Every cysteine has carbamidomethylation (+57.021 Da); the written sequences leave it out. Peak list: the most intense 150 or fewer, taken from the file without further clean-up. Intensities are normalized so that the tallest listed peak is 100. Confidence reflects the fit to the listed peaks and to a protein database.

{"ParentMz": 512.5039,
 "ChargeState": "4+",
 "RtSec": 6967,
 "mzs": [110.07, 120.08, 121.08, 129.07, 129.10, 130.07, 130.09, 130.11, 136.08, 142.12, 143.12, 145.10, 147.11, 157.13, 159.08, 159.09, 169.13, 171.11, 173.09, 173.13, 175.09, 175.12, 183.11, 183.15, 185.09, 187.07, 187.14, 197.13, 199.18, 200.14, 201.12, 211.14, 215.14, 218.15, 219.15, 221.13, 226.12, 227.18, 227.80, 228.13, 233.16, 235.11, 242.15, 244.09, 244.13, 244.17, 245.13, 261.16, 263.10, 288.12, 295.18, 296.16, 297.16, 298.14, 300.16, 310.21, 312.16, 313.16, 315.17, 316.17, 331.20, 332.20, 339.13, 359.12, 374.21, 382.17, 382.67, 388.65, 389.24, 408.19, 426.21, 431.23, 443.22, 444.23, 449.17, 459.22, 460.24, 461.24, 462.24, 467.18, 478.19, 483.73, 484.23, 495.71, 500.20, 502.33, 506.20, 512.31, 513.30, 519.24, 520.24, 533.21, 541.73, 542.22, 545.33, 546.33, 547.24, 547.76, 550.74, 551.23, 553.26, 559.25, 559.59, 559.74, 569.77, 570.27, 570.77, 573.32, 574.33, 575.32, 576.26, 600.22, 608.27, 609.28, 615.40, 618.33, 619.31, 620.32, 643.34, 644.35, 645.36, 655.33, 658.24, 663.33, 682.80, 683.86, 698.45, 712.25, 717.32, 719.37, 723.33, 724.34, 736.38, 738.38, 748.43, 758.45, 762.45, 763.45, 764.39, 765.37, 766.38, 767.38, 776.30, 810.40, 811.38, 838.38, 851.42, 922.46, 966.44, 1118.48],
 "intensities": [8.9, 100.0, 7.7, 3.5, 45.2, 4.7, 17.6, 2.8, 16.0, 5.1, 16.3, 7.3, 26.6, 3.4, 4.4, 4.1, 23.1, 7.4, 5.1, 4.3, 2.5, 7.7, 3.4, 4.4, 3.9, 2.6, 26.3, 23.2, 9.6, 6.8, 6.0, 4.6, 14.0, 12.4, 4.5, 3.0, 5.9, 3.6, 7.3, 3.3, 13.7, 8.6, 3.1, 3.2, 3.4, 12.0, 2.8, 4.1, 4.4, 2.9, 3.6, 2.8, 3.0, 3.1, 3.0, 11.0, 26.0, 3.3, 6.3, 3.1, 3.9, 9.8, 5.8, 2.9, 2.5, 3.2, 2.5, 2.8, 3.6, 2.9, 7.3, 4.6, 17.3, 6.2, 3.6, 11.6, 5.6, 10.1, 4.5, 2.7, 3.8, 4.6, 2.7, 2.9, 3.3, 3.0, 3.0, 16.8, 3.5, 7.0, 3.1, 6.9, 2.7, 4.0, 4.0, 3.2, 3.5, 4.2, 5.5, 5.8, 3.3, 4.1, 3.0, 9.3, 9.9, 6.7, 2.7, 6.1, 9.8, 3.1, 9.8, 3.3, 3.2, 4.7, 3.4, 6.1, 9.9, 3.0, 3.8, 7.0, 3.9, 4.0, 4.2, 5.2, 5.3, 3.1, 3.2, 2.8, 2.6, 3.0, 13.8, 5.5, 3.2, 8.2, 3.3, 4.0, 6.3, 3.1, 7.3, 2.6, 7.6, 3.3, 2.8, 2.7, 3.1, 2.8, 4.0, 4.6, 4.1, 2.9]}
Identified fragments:
147.11,y1
218.15,y2
332.20,y3
461.24,y4
576.26,y5
723.33,y6
851.42,y7
426.21,y7^2
966.44,y8
483.73,y8^2
519.24,y9^2
569.77,y10^2
619.31,y11^2
462.24,y12^3
484.23,y17^4
215.14,b2
663.33,b6
810.40,b7
736.38,b13^2
129.10,y1-H2O
130.09,y1-NH3
200.14,y2-H2O
201.12,y2-NH3
315.17,y3-NH3
443.22,y4-H2O
197.13,b2-H2O
310.21,b3-H2O
187.14,a2
145.10,int(TA-CO)
159.08,int(AD-CO)
173.09,int(TA)
183.15,int(LP-CO)
187.07,int(AD)
211.14,int(LP)
235.11,int(FD-CO)
244.09,int(EN)
263.10,int(FD)
288.12,int(TAD)
359.12,int(DEN)
520.24,int(KFDE)
120.08,imm. F
121.08,imm. F M+1
130.11,y1-H2O M+1
219.15,y2 M+1
444.23,y4-H2O M+1
570.27,y10^2 M+1
570.77,y10^2 M+2
724.34,y6 M+1
ID: ITLPVDFVTADKFDENAK, carrying an aluminium ion in place of three protons (+23.958 Da) at an undetermined site
Confidence: very likely, 90%
Could also be: none in contention
Source protein: Phosphoglycerate kinase 1 (Pgk1, P09411)
Location: 280-297
Protein's organism: Mus musculus
Measured neutral mass: 2045.986 Da

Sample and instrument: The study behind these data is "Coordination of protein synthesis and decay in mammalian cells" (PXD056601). Species: Mus musculus. Enzymatic digestion was performed using trypsin. Tandem mass spectra were obtained on Orbitrap Exploris 480 by means of HCD fragmentation.